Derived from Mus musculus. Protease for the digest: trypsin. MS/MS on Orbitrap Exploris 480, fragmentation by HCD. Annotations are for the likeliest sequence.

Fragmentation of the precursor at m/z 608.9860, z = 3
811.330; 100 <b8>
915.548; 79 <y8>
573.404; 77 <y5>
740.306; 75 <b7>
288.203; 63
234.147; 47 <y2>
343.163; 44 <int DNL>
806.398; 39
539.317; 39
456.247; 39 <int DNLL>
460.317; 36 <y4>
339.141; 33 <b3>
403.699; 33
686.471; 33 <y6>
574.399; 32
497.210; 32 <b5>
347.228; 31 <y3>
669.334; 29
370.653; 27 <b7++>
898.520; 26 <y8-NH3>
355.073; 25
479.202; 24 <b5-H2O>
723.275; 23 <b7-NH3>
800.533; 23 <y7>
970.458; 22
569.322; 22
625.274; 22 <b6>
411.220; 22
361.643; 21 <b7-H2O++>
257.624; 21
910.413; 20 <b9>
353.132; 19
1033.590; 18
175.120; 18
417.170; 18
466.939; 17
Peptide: SNHSAQDAVDNLLLLSK
Chance of being right: 0.99
Elemental formula: C77H129N23O28
Theoretical neutral mass: 1823.9377 Da
Precursor error: -0.9 ppm
Matched intensity: 65%
Protein: DNA-binding protein Ikaros (Ikzf1, Q03267)
Precursor neutral mass: 1823.936 Da
Order not shown by the fragments: S1-H3, S4-A5, S16-K17